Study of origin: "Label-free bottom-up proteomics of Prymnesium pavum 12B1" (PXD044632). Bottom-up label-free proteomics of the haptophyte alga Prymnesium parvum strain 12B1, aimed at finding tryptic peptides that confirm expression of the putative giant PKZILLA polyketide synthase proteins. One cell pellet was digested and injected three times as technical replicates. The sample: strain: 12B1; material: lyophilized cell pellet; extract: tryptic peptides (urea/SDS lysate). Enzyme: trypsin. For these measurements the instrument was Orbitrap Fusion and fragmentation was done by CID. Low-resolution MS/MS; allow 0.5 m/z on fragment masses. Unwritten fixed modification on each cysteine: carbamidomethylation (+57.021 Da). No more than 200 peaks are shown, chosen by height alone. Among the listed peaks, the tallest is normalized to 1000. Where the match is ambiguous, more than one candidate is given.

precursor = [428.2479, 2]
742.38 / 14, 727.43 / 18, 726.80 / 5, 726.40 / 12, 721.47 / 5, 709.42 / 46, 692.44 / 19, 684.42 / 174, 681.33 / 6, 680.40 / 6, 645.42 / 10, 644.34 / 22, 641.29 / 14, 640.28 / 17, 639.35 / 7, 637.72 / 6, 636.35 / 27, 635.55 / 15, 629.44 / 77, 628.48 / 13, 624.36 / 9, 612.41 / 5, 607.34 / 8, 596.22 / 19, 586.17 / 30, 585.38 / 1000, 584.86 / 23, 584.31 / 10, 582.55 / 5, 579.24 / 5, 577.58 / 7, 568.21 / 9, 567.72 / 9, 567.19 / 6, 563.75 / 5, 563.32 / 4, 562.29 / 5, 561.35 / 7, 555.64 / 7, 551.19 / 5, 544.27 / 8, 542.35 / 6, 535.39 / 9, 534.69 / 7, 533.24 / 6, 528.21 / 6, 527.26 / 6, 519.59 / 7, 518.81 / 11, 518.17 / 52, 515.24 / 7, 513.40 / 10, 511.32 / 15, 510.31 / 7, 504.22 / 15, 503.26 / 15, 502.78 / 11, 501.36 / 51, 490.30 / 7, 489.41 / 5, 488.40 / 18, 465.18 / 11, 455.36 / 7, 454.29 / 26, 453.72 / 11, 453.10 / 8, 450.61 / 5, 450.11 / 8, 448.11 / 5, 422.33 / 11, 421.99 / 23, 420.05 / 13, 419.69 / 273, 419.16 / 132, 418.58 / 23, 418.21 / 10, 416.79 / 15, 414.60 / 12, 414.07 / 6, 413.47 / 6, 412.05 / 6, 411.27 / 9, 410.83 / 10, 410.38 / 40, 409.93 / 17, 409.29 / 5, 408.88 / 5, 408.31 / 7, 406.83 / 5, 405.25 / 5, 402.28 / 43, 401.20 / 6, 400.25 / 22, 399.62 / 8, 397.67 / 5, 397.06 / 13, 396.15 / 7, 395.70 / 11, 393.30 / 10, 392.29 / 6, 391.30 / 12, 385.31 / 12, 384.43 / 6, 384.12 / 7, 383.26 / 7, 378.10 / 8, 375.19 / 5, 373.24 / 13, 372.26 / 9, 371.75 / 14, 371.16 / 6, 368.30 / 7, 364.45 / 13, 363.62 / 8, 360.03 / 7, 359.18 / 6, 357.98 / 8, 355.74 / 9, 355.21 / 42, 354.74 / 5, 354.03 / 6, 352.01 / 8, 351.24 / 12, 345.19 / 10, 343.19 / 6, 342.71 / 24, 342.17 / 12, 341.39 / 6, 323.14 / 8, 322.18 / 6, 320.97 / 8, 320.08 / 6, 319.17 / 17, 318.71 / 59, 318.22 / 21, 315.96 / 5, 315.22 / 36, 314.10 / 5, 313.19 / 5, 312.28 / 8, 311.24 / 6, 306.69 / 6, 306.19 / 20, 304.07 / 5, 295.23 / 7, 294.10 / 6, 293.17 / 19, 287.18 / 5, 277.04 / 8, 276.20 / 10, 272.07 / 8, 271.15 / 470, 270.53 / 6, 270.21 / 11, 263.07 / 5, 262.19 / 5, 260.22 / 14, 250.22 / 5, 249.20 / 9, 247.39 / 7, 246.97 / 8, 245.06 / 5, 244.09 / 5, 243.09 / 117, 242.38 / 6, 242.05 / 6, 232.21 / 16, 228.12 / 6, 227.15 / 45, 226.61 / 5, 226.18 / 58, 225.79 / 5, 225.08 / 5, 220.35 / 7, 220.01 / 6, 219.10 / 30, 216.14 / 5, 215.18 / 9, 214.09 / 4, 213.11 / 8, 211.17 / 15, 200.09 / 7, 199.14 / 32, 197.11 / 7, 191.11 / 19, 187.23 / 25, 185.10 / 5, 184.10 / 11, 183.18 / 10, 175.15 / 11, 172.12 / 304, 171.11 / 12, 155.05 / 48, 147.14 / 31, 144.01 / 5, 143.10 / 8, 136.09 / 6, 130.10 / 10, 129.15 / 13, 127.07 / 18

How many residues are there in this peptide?
Residue count: 8.

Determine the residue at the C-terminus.
Lysine, i.e. K.

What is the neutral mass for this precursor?
Mass (neutral) 854.481 Da, computed as (m/z − 1.00728) × 2.

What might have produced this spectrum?
GNVPDLLK 0.99

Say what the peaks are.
{"147.14": "y1", "155.05": "b2-NH3", "172.12": "b2", "243.09": "a3 or y2-NH3", "271.15": "b3", "342.71": "y6++", "419.16": "parent-H2O++", "585.38": "y5", "684.42": "y6", "709.42": "b7"}

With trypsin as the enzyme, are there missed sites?
Zero missed sites.